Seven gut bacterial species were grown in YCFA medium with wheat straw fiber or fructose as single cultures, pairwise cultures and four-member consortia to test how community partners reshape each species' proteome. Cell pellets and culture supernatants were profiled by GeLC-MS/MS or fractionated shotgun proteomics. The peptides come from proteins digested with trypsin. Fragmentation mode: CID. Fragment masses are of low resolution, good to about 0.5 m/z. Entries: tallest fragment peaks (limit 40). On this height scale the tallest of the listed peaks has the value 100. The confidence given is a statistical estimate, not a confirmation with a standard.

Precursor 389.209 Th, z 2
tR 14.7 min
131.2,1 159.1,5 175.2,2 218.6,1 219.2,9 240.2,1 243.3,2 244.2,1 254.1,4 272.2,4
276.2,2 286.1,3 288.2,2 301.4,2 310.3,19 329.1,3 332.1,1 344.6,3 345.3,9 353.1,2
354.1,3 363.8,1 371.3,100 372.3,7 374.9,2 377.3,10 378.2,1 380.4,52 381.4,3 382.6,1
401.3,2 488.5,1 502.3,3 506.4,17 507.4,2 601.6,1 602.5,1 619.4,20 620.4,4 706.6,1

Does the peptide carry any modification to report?
None to report.

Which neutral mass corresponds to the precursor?
776.403 Da, from (m/z − 1.00728) × 2.

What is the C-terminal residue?
Arginine, written R.

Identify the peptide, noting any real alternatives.
ASLETTR
Reliability: 99%

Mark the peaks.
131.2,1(unassigned) 159.1,5(b2) 175.2,2(y1) 218.6,1(unassigned) 219.2,9(unassigned) 240.2,1(unassigned) 243.3,2(unassigned) 244.2,1(unassigned) 254.1,4(unassigned) 272.2,4(b3)
276.2,2(y2) 286.1,3(unassigned) 288.2,2(unassigned) 301.4,2(unassigned) 310.3,19(y5++) 329.1,3(unassigned) 332.1,1(unassigned) 344.6,3(unassigned) 345.3,9(unassigned) 353.1,2(unassigned)
354.1,3(unassigned) 363.8,1(unassigned) 371.3,100(unassigned) 372.3,7(unassigned) 374.9,2(unassigned) 377.3,10(y3) 378.2,1(y3 isotope) 380.4,52(precursor-H2O++) 381.4,3(unassigned) 382.6,1(unassigned)
401.3,2(b4) 488.5,1(unassigned) 502.3,3(b5) 506.4,17(y4) 507.4,2(y4 isotope) 601.6,1(unassigned) 602.5,1(unassigned) 619.4,20(y5) 620.4,4(y5 isotope) 706.6,1(unassigned)

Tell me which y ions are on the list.
y1, y2, y3, y4 and y5.

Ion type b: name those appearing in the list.
b2, b3, b4 and b5.

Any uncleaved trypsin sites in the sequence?
None present.